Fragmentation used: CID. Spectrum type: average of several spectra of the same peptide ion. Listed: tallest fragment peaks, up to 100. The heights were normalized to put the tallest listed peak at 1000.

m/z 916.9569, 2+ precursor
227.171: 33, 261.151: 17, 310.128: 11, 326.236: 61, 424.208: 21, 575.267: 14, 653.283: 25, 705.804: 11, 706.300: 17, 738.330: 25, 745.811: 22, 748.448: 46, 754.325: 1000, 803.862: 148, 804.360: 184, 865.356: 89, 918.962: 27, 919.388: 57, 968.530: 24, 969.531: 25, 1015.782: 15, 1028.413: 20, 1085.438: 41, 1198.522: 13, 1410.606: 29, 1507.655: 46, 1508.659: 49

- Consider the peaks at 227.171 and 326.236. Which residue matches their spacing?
  The difference is 99.065, which corresponds to valine (V), residue mass 99.068.

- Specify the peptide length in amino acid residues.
  Residue count: 16.

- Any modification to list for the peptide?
  Modifications to report: none.

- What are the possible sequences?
  IIVPPDLGYPDNDYNK, 0.99

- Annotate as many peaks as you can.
  b2+ at 227.171, y2+ at 261.151, b3+ at 326.236, y3+ at 424.208, y5+ at 653.283, y12++ at 705.804, y12++ M+1 at 706.300, y13-NH3++ at 745.811, b7+ at 748.448, y13++ at 754.325, y14++ at 803.862, y14++ M+1 at 804.360, y7+ at 865.356, b9+ at 968.530, b9+ M+1 at 969.531, y8+ at 1028.413, y9+ at 1085.438, y10+ at 1198.522, y12+ at 1410.606, y13+ at 1507.655, y13+ M+1 at 1508.659